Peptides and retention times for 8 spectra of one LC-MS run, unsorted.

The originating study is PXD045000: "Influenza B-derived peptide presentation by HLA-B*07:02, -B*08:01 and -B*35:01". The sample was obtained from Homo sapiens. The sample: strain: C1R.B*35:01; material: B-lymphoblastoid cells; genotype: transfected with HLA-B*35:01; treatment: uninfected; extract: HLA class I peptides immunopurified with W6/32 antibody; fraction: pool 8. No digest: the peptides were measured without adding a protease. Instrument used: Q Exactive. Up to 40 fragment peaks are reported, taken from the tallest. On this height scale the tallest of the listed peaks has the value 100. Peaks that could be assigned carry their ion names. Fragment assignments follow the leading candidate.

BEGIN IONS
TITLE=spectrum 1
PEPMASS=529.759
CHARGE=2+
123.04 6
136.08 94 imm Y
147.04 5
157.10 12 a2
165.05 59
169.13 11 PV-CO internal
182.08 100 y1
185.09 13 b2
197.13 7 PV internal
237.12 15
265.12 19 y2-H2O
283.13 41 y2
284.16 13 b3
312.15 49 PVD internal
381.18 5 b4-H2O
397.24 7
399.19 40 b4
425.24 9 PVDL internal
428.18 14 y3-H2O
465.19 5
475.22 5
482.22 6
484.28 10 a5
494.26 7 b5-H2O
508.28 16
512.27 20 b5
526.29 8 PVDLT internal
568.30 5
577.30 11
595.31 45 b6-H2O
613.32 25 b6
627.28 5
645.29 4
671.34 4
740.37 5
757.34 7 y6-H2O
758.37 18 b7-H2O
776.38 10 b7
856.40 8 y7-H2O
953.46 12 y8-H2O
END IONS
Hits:
  SPVDLTYTY (confidence 99%)
tR = 58.4 min

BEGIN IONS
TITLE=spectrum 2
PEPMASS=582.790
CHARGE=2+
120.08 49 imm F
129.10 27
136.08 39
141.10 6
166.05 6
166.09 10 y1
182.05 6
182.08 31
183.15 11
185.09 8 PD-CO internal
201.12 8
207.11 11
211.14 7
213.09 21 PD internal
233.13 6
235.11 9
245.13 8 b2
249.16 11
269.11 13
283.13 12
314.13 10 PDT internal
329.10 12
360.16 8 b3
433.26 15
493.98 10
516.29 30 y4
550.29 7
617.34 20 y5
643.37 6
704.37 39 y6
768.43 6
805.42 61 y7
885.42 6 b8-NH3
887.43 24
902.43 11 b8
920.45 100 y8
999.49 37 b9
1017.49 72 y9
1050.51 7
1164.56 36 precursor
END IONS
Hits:
  FPDTSTPRPF (confidence 99%)
tR = 46.7 min

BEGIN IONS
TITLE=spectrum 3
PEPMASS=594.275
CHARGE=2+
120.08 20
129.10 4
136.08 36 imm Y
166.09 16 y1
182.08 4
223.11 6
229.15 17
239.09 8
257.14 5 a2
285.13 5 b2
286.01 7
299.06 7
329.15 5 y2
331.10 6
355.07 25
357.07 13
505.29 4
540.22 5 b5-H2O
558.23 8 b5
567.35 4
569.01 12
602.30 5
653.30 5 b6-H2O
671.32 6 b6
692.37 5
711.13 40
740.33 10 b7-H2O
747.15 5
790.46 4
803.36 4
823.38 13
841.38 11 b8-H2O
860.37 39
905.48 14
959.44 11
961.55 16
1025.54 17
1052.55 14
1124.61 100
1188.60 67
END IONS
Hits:
  HFDASLSTYF (confidence 99%)
tR = 61.9 min

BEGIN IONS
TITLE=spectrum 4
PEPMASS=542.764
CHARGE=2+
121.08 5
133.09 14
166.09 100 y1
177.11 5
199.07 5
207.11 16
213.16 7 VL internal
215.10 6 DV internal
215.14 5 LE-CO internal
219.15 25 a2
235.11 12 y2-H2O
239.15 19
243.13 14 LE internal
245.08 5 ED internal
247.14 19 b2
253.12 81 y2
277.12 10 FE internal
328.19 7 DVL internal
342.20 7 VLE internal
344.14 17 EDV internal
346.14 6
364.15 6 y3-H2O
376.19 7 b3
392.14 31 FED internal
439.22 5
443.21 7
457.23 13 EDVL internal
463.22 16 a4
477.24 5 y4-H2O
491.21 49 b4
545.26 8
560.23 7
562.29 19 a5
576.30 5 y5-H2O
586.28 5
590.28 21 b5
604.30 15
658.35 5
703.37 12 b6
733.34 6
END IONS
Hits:
  VFEDVLESF (confidence 99%)
tR = 76.6 min

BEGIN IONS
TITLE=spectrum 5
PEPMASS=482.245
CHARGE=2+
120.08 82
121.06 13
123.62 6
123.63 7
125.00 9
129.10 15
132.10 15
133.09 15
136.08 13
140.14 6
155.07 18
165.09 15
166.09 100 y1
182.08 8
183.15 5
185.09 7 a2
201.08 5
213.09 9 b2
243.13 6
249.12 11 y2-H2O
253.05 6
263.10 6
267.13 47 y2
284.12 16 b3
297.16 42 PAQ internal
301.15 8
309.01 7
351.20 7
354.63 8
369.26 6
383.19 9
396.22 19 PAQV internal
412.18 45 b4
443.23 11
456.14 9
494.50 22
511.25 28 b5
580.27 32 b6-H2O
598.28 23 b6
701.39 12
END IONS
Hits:
  DPAQVSVTF (confidence 99%)
tR = 63.0 min

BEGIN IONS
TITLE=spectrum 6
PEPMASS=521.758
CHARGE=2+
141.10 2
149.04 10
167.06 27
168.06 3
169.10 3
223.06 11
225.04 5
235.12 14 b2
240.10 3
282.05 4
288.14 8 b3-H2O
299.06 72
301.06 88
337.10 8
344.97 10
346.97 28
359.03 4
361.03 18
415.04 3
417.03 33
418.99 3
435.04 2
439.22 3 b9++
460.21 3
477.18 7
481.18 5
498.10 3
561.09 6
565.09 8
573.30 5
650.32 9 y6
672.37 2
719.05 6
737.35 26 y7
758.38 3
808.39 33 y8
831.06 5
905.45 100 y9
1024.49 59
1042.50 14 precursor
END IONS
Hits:
  HPASPRGSSF (confidence 99%)
tR = 20.4 min

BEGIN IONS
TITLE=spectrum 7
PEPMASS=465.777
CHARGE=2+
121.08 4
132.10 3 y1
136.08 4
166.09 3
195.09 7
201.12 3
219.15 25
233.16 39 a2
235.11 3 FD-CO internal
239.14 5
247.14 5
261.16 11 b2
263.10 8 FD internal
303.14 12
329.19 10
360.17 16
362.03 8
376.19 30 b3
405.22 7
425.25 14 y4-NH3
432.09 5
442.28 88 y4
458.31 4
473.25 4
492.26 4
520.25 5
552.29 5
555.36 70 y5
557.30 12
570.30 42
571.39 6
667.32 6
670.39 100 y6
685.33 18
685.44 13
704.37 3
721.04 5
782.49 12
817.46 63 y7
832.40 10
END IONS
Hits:
  IFDIPGRL (confidence 99%)
Apparently also in the isolation window: VFDPIGHF/2 at m/z 466.24, with 166.09 = y1, 247.14 = b2, 303.14 = y2, 360.17 = y3, 473.25 = y4, 570.30 = y5, 685.33 = y6, 832.40 = y7
tR = 57.2 min

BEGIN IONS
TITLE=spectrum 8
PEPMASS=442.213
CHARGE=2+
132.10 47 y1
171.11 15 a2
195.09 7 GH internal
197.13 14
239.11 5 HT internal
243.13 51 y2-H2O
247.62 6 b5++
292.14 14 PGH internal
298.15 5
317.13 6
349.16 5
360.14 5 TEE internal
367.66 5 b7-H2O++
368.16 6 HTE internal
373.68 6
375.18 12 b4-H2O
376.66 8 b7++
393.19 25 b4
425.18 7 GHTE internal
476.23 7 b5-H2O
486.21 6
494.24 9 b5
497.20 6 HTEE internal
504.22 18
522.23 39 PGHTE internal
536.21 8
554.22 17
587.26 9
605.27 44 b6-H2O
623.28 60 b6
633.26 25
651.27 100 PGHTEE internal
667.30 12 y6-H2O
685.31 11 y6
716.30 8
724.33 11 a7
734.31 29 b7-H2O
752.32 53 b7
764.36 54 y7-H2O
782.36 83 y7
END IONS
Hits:
  TPGHTEEL (confidence 99%)
tR = 23.4 min